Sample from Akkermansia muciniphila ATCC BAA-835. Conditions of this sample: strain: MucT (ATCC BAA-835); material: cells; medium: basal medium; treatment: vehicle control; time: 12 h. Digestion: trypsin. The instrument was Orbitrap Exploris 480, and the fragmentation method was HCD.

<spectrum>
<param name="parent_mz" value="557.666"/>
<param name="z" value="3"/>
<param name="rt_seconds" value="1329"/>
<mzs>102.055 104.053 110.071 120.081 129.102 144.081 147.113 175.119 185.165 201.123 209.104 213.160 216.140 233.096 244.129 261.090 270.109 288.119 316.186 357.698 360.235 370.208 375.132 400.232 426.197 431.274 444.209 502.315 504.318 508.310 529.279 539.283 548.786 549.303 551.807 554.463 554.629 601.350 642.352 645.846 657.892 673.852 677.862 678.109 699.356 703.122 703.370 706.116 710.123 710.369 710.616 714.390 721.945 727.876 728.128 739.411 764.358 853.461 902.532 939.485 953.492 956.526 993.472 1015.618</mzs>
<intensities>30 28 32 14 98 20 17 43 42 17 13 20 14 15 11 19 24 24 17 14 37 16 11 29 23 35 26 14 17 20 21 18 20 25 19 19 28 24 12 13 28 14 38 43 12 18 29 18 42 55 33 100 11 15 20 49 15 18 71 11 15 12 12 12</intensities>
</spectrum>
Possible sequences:
- DLKLVAATDAERLKK	90%
Monoisotopic mass: 1669.9727 Da
Bond coverage: 5 of 14
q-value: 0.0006
Peaks accounted for: imm E = 102.055; y1-H2O = 129.102; y1 = 147.113; a2 = 201.123; y11(2+) = 601.350; b12(2+) = 642.352; y12(2+) = 657.892; y13(2+) = 721.945